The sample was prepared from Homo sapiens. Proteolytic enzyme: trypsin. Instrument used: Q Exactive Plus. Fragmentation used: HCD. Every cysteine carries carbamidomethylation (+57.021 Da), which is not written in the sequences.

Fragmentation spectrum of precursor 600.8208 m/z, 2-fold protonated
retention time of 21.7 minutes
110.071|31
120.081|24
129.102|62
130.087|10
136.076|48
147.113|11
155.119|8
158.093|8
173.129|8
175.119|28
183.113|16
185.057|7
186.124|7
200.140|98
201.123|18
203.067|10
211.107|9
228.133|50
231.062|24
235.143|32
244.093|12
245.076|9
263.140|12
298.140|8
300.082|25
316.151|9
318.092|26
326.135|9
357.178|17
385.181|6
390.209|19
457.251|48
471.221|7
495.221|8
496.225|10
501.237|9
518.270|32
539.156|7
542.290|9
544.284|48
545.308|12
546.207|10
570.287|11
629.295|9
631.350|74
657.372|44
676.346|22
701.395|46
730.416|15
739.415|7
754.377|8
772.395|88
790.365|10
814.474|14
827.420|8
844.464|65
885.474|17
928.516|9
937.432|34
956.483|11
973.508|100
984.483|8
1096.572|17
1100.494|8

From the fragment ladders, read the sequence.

The 2+ precursor at m/z 600.8208 corresponds to a neutral mass of 1199.627 Da.

In the y series, reading runs from the C-terminus and begins at water plus a proton (19.018):
y1 175.119: +156.101 = R
y3 390.209: +215.090 = a mass that would fit N + T, or Q + S
y4 518.270: +128.061 = Q
y5 631.350: +113.080 = L/I
y6 730.416: +99.066 = V
y7 844.464: +114.048 = N
y8 973.508: +129.044 = E
Delta (MH+ - last y): 227.13 = a mass that would fit A + R, or L/I + N, or Q + V

Reading the b ions from the N-terminus, with a proton (1.007) as the start:
b2 228.133: +227.126 = a mass that would fit A + R, or L/I + N, or Q + V
b3 357.178: +129.045 = E
b4 471.221: +114.043 = N
b5 570.287: +99.066 = V

From these steps alone: [227.126]ENVLQ[215.090]R. Mass does not tell L from I, so L stands for either.

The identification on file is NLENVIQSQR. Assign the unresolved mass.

NL accounts for the 227.126 gap (calc. 227.127).
SQ accounts for the 215.090 gap (calc. 215.091).
The whole peptide comes to 1199.626 Da, against 1199.627 measured.

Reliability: 0.99
Labelled peaks:
ion	m/z
y1-NH3+	158.09
y1+	175.12
a2+	200.14
b2-NH3+	211.11
b2+	228.13
b3+	357.18
y3+	390.21
b4+	471.22
y4-NH3+	501.24
y4+	518.27
a5+	542.29
b5+	570.29
y5+	631.35
y6+	730.42
y7+	844.46
y8-NH3+	956.48
y8+	973.51